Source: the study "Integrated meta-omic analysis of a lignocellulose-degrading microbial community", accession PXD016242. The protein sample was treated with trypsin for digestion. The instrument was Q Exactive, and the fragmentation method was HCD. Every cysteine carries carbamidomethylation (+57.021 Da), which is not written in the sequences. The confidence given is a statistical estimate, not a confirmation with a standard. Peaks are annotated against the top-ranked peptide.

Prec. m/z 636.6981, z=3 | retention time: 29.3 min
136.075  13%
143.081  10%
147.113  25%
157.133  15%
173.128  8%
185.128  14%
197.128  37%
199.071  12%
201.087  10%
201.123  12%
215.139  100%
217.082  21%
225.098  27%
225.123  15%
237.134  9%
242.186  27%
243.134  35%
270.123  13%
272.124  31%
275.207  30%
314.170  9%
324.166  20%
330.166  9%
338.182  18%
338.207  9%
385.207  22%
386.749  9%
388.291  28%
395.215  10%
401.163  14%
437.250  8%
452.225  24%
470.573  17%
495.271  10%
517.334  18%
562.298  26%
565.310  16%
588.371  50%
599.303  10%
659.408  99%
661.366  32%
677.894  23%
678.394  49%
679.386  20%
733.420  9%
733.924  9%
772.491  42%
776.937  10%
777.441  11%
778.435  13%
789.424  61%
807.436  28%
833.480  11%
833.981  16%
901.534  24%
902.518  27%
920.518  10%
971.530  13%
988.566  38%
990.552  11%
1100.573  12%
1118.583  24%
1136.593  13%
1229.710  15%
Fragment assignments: 147.113 y1; 275.207 y2; 388.291 y3; 517.334 y4; 588.371 y5; 659.408 y6; 772.491 y7; 386.749 y7^2+; 901.534 y8; 988.566 y9; 1229.710 y11; 733.420 y13^2+; 776.937 y14^2+; 833.480 y15^2+; 243.134 b2; 807.436 b7; 920.518 b8; 1136.593 b10; 971.530 y9-17; 225.123 b2-18; 338.207 b3-18; 562.298 b5-18; 661.366 b6-18; 789.424 b7-18; 395.215 b7-18^2+; 495.271 b9-18^2+; 1118.583 b10-18; 215.139 a2; 143.081 int(AA); 157.133 int(IA-28); 173.128 int(IS-28); 185.128 int(IA); 199.071 int(SE-18); 201.087 int(AE); 201.123 int(IS); 217.082 int(SE); 225.098 int(SH); 237.134 int(HV); 242.186 int(LK); 272.124 int(AAE); 314.170 int(EIA); 324.166 int(SHV); 330.166 int(ISE); 338.182 int(ISH); 385.207 int(EIAA); 437.250 int(ISHV); 452.225 int(SHVQ); 733.924 y13^2+ isotope; 777.441 y14^2+ isotope; 833.981 y15^2+ isotope
Top candidate: ELISHVQISEIAAELKK
Estimated probability: 99%
Also possible: none found
Chemical formula: C85H146N22O27 | Theoretical neutral mass: 1907.0728 Da | Share of listed intensity explained: 81% | Bond coverage: 14 of 16 | Protein match: Stage 0 sporulation protein A homolog (Cthe_1805, A3DGE7) | Organism: Acetivibrio thermocellus | Neutral mass: 1907.072 Da | Stretches of unproven order: E1-L2, H5-V6